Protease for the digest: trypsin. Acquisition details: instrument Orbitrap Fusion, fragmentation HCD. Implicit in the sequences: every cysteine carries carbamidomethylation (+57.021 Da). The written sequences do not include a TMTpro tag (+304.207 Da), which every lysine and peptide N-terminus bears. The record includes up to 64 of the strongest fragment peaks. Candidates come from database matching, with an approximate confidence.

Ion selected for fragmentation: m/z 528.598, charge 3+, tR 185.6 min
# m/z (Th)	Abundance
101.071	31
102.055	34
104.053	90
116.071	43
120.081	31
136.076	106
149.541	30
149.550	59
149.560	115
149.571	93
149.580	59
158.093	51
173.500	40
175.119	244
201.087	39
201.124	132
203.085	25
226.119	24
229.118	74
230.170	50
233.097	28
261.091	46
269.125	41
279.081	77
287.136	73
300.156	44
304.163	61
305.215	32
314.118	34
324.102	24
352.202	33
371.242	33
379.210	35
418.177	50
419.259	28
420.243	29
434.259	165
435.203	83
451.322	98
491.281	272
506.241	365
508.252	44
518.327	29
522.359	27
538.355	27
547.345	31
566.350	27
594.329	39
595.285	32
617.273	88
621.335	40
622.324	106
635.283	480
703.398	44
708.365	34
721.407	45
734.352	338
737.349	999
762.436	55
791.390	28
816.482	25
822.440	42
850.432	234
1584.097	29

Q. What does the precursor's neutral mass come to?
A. It comes to 1582.772 Da, via (m/z − 1.00728) × 3.

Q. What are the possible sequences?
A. EGMN[Deamidated]IVEAMER
How sure: 0.99
Also possible: none

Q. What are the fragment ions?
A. 737.349 (b4) | 635.283 (y5) | 506.241 (y4) | 734.352 (y6) | 491.281 (b2) | 175.119 (y1) | 850.432 (b5) | 434.259 (b1) | 201.124 (internal-N[Deamidated]I-CO) | 622.324 (b3) | 104.053 (immonium M) | 617.273 (y5-H2O) | 435.203 (y3) | 229.118 (internal-N[Deamidated]I) | 287.136 (y2-NH3) | 304.163 (y2) | 158.093 (y1-NH3) | 418.177 (y3-NH3) | 261.091 (internal-ME) | 300.156 (internal-VEA) | 822.440 (a5) | 201.087 (internal-EA) | 594.329 (a3) | 102.055 (immonium E) | 305.215 (tag ion) | 233.097 (internal-ME-CO) | 203.085 (internal-AM)